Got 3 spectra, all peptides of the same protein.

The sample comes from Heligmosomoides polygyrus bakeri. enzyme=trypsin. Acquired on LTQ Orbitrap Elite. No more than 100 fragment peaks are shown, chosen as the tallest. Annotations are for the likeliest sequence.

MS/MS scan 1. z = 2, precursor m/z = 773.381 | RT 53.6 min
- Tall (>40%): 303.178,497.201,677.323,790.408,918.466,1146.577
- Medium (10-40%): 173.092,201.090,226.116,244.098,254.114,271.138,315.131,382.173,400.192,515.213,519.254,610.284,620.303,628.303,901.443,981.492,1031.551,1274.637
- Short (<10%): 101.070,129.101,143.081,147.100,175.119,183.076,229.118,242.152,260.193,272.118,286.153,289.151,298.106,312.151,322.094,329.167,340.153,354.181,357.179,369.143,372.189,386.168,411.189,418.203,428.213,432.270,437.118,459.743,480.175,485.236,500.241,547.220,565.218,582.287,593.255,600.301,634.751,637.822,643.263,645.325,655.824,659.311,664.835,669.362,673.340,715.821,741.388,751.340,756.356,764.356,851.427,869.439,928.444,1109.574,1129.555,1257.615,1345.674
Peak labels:
mz,ion
677.323,y6
918.466,y8
790.408,y7
1146.577,y10
497.201,b5-H2O
303.178,y2
1031.551,y9
315.131,internal AQD
201.090,b2
515.213,b5
620.303,y5
901.443,y8-NH3
519.254,y4
1274.637,y11
610.284,b6-H2O
382.173,b4-H2O
173.092,a2
254.114,b3-H2O
400.192,y3-H2O
756.356,b7
357.179,internal QDI
418.203,y3
183.076,b2-H2O
869.439,b8
1345.674,y12
101.070,Imm-Q
637.822,y11(2+)
175.119,y1
428.213,internal AQDI
386.168,internal AAQD
1129.555,y10-NH3
659.311,y6-H2O
1257.615,y11-NH3
851.427,b8-H2O
485.236,internal QDIQ
242.152,internal IQ
673.340,y12(2+)
286.153,y2-NH3
229.118,internal DI
143.081,internal AA
Sequence: EAAQDIQLGTTDQR (very strong, 99%)

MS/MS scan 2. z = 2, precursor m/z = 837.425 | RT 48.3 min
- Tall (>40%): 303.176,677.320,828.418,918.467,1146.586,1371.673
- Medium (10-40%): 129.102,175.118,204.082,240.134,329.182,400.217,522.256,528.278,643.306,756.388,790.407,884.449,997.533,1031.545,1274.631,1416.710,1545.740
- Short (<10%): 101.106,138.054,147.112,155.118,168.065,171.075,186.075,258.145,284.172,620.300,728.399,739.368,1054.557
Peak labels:
mz,ion
303.176,y2
828.418,precursor-H2O(2+)
918.467,y8
1146.586,y10
677.320,y6
1371.673,b13
1031.545,y9
790.407,y7
1416.710,y13
1274.631,y11
643.306,b6
756.388,b7
997.533,b9
884.449,b8
240.134,b2-H2O
400.217,b4
329.182,b3
1545.740,y14
528.278,b5
175.118,y1
620.300,y5
258.145,b2
739.368,b7-NH3
728.399,a7
1054.557,b10
101.106,a1
Sequence: KEAAQDIQLGTTDQR (very strong, 99%)

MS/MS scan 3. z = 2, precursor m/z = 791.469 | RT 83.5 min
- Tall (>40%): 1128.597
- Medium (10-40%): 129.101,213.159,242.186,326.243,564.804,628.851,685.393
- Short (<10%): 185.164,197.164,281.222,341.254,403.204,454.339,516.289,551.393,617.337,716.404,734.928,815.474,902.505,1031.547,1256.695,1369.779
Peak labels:
mz,ion
1128.597,y10
213.159,b2
242.186,internal IK
628.851,y11(2+)
685.393,y12(2+)
326.243,b3
564.804,y10(2+)
185.164,a2
1256.695,y11
1369.779,y12
902.505,y8
716.404,y6
734.928,y13(2+)
1031.547,y9
617.337,y5
454.339,b4
815.474,y7
341.254,internal VIK
403.204,y3
551.393,b5
516.289,y4
Sequence: IVIKPESVVTLNNR (very strong, 99%)

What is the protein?
DNA-directed RNA polymerase (HPBE_LOCUS15579, A0A183G2N6).

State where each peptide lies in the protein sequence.
KEAAQDIQLGTTDQR (50-64), EAAQDIQLGTTDQR (51-64), IVIKPESVVTLNNR (65-78).

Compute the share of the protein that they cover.
20%, that is 29 of 147 residues.